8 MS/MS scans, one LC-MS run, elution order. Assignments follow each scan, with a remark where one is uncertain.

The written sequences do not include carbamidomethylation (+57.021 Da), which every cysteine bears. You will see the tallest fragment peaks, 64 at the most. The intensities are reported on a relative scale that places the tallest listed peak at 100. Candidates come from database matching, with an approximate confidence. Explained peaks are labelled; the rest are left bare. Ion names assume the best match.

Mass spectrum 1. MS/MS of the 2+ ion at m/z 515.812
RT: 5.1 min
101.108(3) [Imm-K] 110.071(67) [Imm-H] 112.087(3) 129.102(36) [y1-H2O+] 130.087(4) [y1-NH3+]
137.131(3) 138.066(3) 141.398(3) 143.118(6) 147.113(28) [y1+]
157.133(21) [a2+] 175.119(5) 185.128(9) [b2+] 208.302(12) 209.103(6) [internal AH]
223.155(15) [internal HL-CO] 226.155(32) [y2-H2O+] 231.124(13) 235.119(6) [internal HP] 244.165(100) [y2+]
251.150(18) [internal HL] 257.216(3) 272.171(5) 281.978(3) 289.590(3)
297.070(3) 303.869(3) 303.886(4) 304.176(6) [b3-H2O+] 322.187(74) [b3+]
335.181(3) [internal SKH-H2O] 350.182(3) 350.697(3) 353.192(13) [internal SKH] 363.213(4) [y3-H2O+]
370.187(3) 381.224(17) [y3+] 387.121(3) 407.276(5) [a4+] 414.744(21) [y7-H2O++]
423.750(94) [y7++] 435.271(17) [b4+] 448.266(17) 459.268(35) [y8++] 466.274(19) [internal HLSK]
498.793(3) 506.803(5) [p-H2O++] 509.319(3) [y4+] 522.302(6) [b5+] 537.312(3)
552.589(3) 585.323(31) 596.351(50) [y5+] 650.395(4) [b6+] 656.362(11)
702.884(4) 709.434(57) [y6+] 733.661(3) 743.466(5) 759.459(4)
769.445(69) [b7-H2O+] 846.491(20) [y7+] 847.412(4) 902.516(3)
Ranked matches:
1. LAHLSKHPK: firm

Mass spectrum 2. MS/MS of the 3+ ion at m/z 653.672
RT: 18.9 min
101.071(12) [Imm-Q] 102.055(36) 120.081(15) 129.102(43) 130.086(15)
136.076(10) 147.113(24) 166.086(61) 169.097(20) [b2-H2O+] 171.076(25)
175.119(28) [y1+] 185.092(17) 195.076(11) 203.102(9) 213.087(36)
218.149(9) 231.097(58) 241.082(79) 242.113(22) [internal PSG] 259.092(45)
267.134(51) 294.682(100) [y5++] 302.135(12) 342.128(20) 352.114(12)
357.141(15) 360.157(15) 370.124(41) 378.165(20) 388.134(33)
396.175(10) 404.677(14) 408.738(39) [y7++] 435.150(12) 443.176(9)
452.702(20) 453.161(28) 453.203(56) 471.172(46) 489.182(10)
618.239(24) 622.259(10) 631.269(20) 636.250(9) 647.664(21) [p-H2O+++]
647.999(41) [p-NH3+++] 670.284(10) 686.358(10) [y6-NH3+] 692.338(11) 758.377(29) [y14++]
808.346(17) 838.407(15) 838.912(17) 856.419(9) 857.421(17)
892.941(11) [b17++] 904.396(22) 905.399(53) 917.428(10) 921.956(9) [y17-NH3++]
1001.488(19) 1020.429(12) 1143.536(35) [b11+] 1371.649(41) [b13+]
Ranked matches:
1. VSTRPSGNQTDLDGSLRR: tentative

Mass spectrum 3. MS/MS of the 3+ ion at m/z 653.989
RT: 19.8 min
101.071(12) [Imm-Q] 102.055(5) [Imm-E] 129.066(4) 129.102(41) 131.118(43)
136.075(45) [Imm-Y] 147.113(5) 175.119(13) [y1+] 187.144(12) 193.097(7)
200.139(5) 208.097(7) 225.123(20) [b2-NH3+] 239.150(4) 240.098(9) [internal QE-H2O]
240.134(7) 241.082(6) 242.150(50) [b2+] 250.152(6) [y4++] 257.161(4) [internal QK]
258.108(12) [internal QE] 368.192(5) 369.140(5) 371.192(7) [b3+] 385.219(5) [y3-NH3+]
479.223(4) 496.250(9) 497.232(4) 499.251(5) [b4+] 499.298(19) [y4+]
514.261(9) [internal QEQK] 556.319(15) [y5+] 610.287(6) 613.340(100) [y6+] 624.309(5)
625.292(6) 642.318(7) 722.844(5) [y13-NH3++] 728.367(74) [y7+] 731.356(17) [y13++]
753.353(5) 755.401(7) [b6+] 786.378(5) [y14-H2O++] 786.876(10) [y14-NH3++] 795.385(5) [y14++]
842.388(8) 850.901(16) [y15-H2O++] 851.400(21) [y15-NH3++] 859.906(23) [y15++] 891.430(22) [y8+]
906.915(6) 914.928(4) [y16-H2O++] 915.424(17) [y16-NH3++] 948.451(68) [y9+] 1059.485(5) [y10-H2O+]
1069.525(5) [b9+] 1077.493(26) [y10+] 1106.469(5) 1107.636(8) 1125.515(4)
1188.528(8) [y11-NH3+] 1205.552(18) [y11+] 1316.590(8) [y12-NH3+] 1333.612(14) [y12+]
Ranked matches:
1. LQEQKQQEGYDGGPNLR: firm

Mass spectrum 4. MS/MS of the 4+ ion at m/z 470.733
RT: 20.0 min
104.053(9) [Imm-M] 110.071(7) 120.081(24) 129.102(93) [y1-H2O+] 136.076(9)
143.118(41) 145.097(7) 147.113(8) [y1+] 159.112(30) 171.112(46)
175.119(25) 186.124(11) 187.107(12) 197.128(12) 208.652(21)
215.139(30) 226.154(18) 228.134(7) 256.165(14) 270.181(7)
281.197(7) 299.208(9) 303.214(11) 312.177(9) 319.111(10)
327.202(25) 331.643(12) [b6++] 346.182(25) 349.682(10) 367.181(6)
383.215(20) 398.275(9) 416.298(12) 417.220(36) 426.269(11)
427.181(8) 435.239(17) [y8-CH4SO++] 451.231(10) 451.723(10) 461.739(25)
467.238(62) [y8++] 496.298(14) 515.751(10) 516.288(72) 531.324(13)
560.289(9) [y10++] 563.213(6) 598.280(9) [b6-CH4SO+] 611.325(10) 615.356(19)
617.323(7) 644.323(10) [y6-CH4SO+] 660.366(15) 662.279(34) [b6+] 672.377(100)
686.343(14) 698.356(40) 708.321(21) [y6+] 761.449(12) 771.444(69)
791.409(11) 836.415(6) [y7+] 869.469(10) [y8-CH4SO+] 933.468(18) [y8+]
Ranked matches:
1. VKGDM(+15.99)DVSVPKVEGEM(+15.99)K: good

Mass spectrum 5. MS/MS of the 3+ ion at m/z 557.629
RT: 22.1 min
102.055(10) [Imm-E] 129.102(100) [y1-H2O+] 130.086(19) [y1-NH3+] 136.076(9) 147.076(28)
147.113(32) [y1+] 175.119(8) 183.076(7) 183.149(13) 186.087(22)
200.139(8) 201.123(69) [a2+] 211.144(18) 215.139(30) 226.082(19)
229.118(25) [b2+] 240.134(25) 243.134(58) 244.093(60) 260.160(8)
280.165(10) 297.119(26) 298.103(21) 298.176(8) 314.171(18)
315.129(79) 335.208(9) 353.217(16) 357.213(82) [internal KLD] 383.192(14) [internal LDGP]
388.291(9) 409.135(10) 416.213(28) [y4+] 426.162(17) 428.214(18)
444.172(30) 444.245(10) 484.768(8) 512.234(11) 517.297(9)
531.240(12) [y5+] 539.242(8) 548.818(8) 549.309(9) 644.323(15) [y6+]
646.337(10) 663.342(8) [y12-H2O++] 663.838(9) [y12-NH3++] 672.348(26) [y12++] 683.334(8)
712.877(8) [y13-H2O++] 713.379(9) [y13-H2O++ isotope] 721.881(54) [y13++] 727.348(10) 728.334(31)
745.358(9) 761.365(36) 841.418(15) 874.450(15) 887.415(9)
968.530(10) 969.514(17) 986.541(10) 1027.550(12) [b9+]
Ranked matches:
1. DLVQRETGKLDGPDK: good

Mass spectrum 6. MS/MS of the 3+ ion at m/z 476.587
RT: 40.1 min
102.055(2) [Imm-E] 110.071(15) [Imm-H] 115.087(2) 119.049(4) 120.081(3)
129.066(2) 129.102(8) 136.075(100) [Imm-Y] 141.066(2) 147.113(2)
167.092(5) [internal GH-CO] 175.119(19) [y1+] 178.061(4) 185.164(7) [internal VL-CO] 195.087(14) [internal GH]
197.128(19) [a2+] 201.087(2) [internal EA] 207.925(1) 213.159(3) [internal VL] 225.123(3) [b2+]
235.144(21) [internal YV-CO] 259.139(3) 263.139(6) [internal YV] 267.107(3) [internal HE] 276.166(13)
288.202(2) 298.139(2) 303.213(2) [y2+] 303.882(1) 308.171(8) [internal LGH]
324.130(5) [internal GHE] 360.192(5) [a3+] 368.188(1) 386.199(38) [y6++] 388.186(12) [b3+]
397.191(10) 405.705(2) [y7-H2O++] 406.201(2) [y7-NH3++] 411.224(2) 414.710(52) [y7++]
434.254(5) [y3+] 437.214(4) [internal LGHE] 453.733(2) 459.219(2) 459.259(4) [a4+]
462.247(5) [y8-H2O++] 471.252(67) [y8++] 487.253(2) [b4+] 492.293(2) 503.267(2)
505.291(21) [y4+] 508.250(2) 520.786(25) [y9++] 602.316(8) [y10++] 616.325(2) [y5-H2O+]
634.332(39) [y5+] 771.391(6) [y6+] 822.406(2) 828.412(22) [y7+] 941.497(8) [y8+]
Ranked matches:
1. (-17.03)-QLYVLGHEAMKR: firm

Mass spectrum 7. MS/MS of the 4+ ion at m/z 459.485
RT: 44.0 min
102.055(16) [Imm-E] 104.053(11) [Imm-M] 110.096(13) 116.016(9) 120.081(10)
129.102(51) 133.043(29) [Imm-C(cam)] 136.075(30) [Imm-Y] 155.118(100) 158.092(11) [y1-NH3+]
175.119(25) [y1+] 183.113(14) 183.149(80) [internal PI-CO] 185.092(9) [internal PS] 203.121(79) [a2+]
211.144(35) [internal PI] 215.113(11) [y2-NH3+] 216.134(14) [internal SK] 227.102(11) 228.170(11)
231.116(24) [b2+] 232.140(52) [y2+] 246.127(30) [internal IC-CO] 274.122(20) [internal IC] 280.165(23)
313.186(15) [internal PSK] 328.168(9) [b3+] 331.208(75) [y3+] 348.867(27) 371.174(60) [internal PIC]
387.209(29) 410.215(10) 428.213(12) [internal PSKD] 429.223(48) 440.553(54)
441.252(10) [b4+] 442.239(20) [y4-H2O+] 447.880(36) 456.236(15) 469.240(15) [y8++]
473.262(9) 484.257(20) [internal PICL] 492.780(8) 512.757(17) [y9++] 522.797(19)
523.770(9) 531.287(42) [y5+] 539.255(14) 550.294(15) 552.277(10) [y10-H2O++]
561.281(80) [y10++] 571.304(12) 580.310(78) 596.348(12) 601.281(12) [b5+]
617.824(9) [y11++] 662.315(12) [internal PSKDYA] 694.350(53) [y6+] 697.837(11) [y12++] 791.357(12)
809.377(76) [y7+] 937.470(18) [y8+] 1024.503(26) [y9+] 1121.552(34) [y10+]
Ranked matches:
1. VMPICLPSKDYAEVGR: firm

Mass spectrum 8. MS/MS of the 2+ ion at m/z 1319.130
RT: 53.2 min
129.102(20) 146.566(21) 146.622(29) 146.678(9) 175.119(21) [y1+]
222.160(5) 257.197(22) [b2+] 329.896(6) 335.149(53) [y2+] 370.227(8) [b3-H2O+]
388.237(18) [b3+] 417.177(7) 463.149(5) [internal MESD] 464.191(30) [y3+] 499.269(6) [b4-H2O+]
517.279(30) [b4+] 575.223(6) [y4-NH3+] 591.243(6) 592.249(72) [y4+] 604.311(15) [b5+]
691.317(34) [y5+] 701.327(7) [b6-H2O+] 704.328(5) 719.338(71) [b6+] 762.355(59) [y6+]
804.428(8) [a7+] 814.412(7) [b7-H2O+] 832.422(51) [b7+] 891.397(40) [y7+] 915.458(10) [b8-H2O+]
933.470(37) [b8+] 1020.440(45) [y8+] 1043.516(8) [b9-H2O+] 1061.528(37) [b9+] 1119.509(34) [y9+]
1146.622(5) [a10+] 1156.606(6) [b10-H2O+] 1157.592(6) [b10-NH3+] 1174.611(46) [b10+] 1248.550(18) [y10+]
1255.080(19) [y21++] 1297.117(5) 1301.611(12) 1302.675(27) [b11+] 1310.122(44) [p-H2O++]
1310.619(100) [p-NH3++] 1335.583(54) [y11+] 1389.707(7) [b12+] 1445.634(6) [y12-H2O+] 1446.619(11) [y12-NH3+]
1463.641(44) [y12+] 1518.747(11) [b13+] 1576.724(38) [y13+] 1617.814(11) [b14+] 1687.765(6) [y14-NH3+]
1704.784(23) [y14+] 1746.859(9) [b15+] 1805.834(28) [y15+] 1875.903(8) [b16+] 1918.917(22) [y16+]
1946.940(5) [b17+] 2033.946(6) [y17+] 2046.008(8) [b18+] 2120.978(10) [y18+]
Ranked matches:
1. KKMESDLTQLQSEVEEAVQECR: firm

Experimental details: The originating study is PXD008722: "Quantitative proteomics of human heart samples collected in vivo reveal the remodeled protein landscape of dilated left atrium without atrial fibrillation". Species sampled: Homo sapiens. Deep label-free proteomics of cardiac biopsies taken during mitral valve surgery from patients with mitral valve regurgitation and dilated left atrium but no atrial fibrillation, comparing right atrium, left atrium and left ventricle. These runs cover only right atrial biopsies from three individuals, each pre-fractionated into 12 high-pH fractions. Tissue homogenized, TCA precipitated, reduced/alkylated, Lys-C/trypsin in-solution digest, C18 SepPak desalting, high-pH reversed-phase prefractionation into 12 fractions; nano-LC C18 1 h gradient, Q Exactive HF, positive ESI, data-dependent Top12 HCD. Digested with trypsin. Peptides were fragmented with HCD.